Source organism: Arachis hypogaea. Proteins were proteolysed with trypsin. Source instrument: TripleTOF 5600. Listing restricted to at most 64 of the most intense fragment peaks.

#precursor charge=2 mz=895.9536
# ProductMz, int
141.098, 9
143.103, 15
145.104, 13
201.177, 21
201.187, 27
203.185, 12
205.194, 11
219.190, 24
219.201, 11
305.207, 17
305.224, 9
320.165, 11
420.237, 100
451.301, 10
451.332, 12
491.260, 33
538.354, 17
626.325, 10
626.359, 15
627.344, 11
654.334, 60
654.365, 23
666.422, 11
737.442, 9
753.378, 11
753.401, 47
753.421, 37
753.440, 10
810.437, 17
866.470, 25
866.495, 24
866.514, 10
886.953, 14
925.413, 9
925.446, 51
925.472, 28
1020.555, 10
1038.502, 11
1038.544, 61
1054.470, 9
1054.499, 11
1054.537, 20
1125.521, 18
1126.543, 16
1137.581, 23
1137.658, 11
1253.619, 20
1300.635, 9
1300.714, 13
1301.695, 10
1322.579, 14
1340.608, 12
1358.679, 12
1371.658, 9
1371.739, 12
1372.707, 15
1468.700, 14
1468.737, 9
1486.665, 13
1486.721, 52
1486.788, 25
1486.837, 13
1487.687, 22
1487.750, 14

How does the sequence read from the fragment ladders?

Taking the precursor at m/z 895.9536 with its charge of 2+, we get a neutral mass of 1789.893 Da.

y-ion series, C-terminus onward, starting at 19.018 (water plus a proton):
y1 451.332: +432.314 = K(+304.21)
y2 538.354: +87.022 = S
y3 666.422: +128.068 = Q
y4 737.442: +71.020 = A
y5 866.495: +129.053 = E
y7 1038.544: +172.049 = a gap (could be D + G, in either order)
MH+ minus the last y ion: 752.36 = residues not identified by this step

b series, read from the N-terminus, beginning at a proton (1.007):
b1 420.237: +419.230 = D with the terminal +304.21
b2 491.260: +71.023 = A
b3 654.334: +163.074 = Y
b4 753.401: +99.067 = V
b5 810.437: +57.036 = G
b6 925.446: +115.009 = D
b7 1054.499: +129.053 = E
b8 1125.521: +71.022 = A
b10 1340.608: +215.087 = a gap (could be N + T, or Q + S, in either order)
Beyond the last b ion, up to the whole peptide (MH+, less water): 432.28 = K(+304.21)

The match is [iTRAQ8plex]-DAYVGDEAQSK[iTRAQ8plex] (calculated mass 1789.931 Da).

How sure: 99%
Annotation: y1 451.332; y2 538.354; y3 666.422; y4 737.442; y5 866.495; y7 1038.544; y8 1137.581; y9 1300.635; y10 1371.739; b1 420.237; b2 491.260; b3 654.334; b4 753.401; b5 810.437; b6 925.446; b7 1054.499; b8 1125.521; b9 1253.619; b10 1340.608; y7-H2O 1020.555; b10-H2O 1322.579; a3 626.359; parent-H2O++ 886.953; cleaved tag 305.207; b8 isotope 1126.543